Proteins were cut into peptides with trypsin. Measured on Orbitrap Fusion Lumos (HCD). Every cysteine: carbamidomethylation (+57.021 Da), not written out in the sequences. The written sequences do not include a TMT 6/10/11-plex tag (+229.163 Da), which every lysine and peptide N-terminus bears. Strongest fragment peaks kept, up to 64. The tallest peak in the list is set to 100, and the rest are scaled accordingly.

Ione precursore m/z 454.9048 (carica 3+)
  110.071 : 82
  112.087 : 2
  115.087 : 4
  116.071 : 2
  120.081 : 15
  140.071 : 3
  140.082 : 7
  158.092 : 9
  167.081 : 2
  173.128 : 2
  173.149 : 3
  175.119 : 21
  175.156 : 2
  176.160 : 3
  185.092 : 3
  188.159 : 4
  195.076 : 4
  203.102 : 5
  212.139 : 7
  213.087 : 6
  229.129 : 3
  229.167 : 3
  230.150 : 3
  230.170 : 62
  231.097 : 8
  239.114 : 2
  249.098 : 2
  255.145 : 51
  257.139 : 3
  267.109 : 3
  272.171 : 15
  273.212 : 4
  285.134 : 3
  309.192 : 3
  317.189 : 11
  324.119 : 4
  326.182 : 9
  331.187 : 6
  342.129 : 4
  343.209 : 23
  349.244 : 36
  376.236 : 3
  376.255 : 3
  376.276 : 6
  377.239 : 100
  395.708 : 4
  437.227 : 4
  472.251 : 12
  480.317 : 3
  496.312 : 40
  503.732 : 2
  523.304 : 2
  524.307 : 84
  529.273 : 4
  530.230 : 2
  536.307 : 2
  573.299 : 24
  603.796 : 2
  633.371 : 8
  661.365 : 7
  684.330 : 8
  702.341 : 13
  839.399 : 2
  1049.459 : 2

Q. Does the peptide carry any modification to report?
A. Modifications to report: none.

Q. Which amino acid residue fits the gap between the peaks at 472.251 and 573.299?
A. Here the gap is 101.048, a match for threonine (T) with its residue mass of 101.048.

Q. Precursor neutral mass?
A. Taking the proton mass 1.00728 off the m/z and then multiplying by 3 gives 1361.693 Da.

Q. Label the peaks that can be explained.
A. 175.12 [y1], 272.17 [y2], 343.21 [y3], 472.25 [y4], 573.30 [y5], 702.34 [y6], 839.40 [y7], 377.24 [b1], 524.31 [b2], 661.37 [b3], 331.19 [b3^2], 395.71 [b4^2], 158.09 [y1-17], 255.15 [y2-17], 326.18 [y3-17], 684.33 [y6-18], 437.23 [b5-18^2], 349.24 [a1], 496.31 [a2], 633.37 [a3], 203.10 [int ET-28], 213.09 [int ET-18], 231.10 [int ET], 239.11 [int HE-28], 249.10 [int HE-18], 257.14 [int FH-28], 267.11 [int HE], 285.13 [int FH], 110.07 [H immonium], 112.09 [R-17 immonium], 120.08 [F immonium], 230.17 [intact tag]

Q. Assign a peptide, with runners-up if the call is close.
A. FFHETEAPR
Estimated probability: 0.99
Alternatives: none close

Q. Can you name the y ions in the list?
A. y1, y2, y3, y4, y5, y6 and y7.